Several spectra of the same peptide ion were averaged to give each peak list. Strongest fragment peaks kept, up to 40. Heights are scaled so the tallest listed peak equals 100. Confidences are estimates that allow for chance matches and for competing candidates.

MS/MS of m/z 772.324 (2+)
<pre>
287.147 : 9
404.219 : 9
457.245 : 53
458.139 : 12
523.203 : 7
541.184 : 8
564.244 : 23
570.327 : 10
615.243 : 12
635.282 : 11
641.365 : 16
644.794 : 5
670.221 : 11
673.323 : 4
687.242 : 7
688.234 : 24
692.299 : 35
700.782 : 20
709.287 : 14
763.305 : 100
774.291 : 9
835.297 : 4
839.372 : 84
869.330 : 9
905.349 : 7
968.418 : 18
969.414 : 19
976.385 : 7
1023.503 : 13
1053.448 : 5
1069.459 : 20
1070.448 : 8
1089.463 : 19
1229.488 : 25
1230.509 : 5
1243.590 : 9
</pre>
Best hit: QWC(+57.02)TEFGAC(+57.02)AASR
P(correct): 0.99
Chemical formula: C64H94N20O21S2; Monoisotopic mass: 1542.6344 Da; Matched intensity: 65%; Cleavages seen: 8 of 12
Fragment matches: y(4) = 404.219, y(5) +C(+57.02) = 564.244, y(6) +A = 635.282, y(7) +G = 692.299, y(8) +F = 839.372, y(9) +E = 968.418, y(10) +T = 1069.459, y(11) +C(+57.02) = 1229.488, y(11)^2 = 615.243, b(3)-NH3 = 458.139, b(5)-H2O = 687.242, b(5)-NH3 = 688.234, b(6)-NH3 = 835.297, a(2) = 287.147, precursor-H2O^2 = 763.305, y(9)+i = 969.414, y(10)+i = 1070.448, y(11)+i = 1230.509

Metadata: The sample derives from Zea mays. Fragmentation was carried out by CID.